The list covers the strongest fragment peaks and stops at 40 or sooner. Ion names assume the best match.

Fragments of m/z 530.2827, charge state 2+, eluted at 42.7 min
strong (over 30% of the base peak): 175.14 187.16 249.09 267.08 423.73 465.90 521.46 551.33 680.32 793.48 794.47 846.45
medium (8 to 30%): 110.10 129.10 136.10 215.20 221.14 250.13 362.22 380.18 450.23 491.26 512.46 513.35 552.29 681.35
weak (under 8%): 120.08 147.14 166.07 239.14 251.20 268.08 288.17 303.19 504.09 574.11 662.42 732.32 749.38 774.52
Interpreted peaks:
* 110.10 = H immonium
* 136.10 = Y immonium
* 175.14 = y1
* 239.14 = a2
* 249.09 = b2-H2O
* 267.08 = b2
* 362.22 = b3-H2O
* 380.18 = b3
* 465.90 = y7²⁺
* 491.26 = b4-NH3
* 521.46 = prec-H2O²⁺
* 552.29 = y4
* 662.42 = y5-H2O
* 680.32 = y5
* 681.35 = y5+i
* 793.48 = y6
* 794.47 = y6+i
Potential peptides: {"EHLQLYTR": "99%"}
Mods: none; Explained intensity: 62%; Backbone bonds with an ion: 5 of 7; Taxon: Homo sapiens; Observed mass: 1058.551 Da

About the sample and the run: Origin (species): Homo sapiens. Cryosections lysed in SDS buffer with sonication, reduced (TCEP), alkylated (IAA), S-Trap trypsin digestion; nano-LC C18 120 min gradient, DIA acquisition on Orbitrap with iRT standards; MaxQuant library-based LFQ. Cleavage enzyme: trypsin. Mass spectrometer: Orbitrap Fusion Lumos. Fragmentation method: HCD. Fragment tolerance: 0.5 m/z.